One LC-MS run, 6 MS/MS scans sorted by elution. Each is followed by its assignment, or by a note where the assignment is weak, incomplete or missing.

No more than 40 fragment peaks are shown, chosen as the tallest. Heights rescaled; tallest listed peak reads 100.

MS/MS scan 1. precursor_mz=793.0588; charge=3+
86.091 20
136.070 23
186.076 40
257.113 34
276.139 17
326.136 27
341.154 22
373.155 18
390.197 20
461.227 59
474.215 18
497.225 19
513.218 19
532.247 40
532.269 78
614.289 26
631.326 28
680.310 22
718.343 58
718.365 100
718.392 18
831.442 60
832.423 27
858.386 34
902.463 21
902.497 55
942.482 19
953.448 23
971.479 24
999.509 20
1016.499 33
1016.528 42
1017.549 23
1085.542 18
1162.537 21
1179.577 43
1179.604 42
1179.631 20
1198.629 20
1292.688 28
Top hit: NAASLSADGALNLYNALSVAANEK
Estimated confidence: 75%
Other possibilities: other (prob. 25%)
Assignments:
390.197 y3
461.227 y4
532.269 y5
718.365 y7
831.442 y8
858.386 b10
902.497 y9
971.479 b11
999.509 y10-NH3
1016.528 y10
1017.549 y20^2+
1085.542 b12
1179.604 y11
1198.629 b13
1292.688 y12

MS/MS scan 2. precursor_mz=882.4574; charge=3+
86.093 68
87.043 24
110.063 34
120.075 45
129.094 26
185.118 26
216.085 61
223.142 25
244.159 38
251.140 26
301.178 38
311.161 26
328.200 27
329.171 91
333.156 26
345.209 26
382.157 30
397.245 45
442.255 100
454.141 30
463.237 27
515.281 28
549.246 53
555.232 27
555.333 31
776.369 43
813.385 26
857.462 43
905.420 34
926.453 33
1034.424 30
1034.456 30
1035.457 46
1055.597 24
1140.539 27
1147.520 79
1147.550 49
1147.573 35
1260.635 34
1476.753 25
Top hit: NTILILTSNVASGVLLEENLSEADK selected as M+2
Estimated confidence: 85%
Other possibilities: other (prob. 15%)
Assignments:
549.246 y5
776.369 y7
905.420 y8
1034.456 y9
1035.457 y9 M+1
1147.550 y10
1260.635 y11

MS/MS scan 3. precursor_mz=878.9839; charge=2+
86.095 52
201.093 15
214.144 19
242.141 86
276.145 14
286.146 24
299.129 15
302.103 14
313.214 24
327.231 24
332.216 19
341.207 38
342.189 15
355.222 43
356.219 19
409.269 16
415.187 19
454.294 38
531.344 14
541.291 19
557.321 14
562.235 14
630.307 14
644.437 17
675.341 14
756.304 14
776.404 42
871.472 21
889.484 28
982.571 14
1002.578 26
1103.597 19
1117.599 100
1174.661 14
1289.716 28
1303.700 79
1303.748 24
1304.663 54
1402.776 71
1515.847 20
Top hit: not identified

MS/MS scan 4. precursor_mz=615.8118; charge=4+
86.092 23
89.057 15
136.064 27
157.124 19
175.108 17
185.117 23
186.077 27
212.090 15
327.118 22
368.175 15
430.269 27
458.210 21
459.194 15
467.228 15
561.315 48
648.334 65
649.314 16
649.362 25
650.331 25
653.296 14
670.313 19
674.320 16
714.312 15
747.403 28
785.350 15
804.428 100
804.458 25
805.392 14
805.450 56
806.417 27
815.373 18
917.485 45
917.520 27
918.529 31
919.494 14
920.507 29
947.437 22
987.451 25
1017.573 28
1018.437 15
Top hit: ALDGTPNYAN[Deamidated]LGANAVLGVSMALAR
Estimated confidence: 35%
Other possibilities: ALDGTPN[Deamidated]YANLGANAVLGVSMALAR (prob. 35%); ALDGTPNYANLGANAVLGVSMALAR selected as M+1 (prob. 10%); other (prob. 20%)
Assignments for the leading candidate:
430.269 y4
458.210 b5
561.315 y5
648.334 y6
747.403 y7
804.428 y8
806.417 y17-NH3^2+
917.520 y9
918.529 y9 M+1
1018.437 b10

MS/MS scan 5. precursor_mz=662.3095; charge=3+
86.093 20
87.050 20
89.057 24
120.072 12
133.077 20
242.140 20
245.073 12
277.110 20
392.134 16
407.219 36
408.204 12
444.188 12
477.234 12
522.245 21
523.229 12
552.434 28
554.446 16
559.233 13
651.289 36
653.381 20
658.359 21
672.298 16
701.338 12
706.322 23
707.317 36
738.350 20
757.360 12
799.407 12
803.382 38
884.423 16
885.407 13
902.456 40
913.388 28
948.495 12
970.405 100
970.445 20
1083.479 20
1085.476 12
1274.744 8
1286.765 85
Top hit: N[Deamidated]EFLQLGVLGDFEDPYK
Estimated confidence: 90%
Other possibilities: none in contention
Assignments:
86.093 Imm-L/I
245.073 b2
392.134 b3
407.219 y3
522.245 y4
651.289 y5
803.382 b7
884.423 b8-H2O
885.407 b8-NH3
902.456 b8
913.388 y7
970.405 y8
1083.479 y9

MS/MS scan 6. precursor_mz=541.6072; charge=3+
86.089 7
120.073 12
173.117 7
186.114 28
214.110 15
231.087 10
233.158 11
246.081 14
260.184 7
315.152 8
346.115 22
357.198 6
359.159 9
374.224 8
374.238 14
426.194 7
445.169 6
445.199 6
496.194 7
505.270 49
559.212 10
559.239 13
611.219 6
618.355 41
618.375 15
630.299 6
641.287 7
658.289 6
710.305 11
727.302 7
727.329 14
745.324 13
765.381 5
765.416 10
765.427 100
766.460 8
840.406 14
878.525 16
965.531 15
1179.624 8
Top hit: [Carbamidomethyl]-GVTEDVSLFIMNLK
Estimated confidence: 70%
Other possibilities: other (prob. 30%)
Assignments:
374.238 y3
426.194 b4-H2O
505.270 y4
559.239 b5
618.355 y5
630.299 a6
658.289 b6
727.329 b7-H2O
745.324 b7
765.427 y6
840.406 b8-H2O
878.525 y7
965.531 y8
1179.624 y10

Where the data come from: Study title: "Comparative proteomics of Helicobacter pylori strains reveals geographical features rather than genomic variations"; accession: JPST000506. Experimental condition: organism: Helicobacter pylori. The protease used was trypsin.